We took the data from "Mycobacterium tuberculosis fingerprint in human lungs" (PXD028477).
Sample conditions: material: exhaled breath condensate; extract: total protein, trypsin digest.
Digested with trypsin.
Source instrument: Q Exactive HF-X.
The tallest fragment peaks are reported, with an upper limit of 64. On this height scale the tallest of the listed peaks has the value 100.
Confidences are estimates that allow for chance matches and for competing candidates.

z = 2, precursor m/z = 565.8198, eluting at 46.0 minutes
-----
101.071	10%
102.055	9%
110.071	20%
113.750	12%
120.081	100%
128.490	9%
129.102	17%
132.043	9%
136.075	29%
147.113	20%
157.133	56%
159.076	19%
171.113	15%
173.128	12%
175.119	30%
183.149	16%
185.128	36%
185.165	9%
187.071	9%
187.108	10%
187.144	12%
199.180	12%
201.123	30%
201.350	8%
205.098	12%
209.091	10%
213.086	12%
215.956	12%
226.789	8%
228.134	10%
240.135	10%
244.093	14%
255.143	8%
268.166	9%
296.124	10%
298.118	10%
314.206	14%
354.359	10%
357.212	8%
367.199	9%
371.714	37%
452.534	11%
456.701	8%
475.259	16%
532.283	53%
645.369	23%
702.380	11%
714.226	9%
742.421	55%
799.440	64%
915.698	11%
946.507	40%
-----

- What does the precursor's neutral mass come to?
  From (m/z − 1.00728) × 2 we get 1129.625 Da.

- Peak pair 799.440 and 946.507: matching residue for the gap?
  It works out to 147.067, which fits phenylalanine (F) (residue mass 147.068).

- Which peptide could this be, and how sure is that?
  ALFGPLGSAAAR, very strong

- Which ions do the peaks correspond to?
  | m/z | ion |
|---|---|
| 120.081 | imm. F |
| 799.440 | y9 |
| 157.133 | a2 |
| 742.421 | y8 |
| 532.283 | y6 |
| 946.507 | y10 |
| 371.714 | y8 2+ |
| 185.128 | b2 |
| 175.119 | y1 |
| 645.369 | y7 |
| 159.076 | int SA |
| 475.259 | y5 |
| 171.113 | int LG |
| 205.098 | int FG |
| 268.166 | int GPL |